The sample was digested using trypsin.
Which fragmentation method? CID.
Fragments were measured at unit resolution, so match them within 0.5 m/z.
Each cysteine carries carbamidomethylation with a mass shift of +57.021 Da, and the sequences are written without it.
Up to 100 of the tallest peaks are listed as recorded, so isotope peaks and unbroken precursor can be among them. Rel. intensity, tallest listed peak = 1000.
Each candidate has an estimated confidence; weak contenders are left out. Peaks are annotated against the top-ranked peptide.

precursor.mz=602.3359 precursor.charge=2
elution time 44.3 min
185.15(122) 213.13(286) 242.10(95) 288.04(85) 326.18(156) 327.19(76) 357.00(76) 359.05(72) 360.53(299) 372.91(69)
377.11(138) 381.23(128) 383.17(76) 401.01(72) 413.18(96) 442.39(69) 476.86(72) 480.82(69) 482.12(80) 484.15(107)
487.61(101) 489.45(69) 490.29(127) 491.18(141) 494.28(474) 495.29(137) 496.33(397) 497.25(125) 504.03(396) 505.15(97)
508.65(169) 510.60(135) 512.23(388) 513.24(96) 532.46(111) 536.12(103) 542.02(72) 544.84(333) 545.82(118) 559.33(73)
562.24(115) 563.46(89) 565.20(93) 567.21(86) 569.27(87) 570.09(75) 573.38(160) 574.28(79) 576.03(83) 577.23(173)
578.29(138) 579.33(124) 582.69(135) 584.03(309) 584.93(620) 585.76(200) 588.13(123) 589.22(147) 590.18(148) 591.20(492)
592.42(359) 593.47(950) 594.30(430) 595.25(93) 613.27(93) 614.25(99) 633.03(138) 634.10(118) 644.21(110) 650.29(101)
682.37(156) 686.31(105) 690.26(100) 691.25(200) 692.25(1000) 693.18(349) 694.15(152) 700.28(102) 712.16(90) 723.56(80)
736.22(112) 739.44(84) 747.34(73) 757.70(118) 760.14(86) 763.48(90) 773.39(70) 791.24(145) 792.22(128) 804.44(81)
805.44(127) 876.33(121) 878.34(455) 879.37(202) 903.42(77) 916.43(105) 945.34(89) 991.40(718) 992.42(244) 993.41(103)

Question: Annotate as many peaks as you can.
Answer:
504.03,y_4+
591.20,y_5+
692.25,y_6+
791.24,y_7+
878.34,y_8+
991.40,y_9+
496.33,y_9++
213.13,b_2+
326.18,b_3+
413.18,b_4+
512.23,b_5+
613.27,b_6+
700.28,b_7+
773.39,y_7-H2O+
494.28,b_5-H2O+
682.37,b_7-H2O+
185.15,a_2+
593.47,parent-H2O++
495.29,b_5-H2O+ isotope
505.15,y_4+ isotope
513.24,b_5+ isotope
693.18,y_6+ isotope
879.37,y_8+ isotope
992.42,y_9+ isotope

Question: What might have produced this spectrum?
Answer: VILSVTSPEMK
How sure: 99%
Lower-ranked matches: none in contention